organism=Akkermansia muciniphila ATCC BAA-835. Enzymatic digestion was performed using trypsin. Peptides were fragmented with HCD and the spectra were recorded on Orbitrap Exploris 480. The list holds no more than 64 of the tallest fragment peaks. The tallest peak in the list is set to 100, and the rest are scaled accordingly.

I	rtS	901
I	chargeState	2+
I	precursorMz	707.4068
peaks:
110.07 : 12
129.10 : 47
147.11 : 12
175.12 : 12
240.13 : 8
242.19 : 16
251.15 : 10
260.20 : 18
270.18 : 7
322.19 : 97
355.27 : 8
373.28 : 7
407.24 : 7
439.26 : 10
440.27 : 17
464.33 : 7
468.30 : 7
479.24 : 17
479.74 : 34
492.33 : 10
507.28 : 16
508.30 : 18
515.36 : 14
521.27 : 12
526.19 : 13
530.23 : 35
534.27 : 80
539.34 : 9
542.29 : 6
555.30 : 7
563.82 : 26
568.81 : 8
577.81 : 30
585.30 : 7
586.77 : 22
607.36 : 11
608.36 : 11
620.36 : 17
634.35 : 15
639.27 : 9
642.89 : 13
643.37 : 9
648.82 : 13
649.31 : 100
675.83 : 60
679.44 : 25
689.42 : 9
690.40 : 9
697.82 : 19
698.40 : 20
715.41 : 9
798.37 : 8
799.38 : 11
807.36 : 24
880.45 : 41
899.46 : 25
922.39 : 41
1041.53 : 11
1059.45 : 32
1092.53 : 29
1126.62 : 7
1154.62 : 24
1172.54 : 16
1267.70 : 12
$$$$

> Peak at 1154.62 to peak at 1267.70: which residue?
The two peaks differ by 113.08; this matches leucine or isoleucine (L/I), residue mass 113.08.

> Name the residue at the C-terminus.
The residue is lysine (K).

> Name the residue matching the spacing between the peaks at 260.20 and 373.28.
Between the peaks lies a gap of 113.08, matching leucine or isoleucine (L/I), for which the residue mass is 113.08.

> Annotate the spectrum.
147.11 y1, 260.20 y2, 373.28 y3, 515.36 y5, 642.89 y12^2, 585.30 b5, 899.46 b8, 1041.53 b10, 521.27 b10^2, 1154.62 b11, 577.81 b11^2, 1267.70 b12, 634.35 b12^2, 129.10 y1-H2O, 568.81 b11-H2O^2, 1126.62 a11, 698.40 p-H2O^2

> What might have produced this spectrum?
EGRIEKADAALLK (confidence 0.98)
Another precursor seems to contribute: LKLHDSADPDFR [z=2] - 175.12 y1, 242.19 b2, 322.19 y2, 355.27 b3, 492.33 b4, 534.27 y4, 607.36 b5, 807.36 y7, 880.45 b8, 922.39 y8, 1059.45 y9, 1092.53 b10, 1172.54 y10